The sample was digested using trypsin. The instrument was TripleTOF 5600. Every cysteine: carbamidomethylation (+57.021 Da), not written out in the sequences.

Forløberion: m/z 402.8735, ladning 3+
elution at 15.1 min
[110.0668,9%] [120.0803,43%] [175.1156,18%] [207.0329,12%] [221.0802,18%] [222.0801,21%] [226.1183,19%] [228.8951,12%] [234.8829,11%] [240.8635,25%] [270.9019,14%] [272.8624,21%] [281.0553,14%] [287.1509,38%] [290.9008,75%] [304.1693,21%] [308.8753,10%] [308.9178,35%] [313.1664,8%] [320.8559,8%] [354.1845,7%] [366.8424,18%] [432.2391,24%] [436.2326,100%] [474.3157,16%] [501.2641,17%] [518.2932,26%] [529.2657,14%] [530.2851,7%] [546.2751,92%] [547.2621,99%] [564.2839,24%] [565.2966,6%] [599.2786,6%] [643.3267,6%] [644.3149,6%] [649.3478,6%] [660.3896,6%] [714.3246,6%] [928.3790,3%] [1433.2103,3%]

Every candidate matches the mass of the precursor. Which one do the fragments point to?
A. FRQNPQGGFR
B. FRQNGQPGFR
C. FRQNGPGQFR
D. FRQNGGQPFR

FRQNPQGGFR, option A.

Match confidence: near certain, 99%
Peak labels:
immonium F 120.0803
y1 175.1156
internal PQ 226.1183
b2-17 287.1509
b2 304.1693
b5-18(2+) 313.1664
b3 432.2391
y4 436.2326
y9(2+) 530.2851
b4 546.2751
y5-17 547.2621
y5 564.2839
b5 643.3267
y6-17 644.3149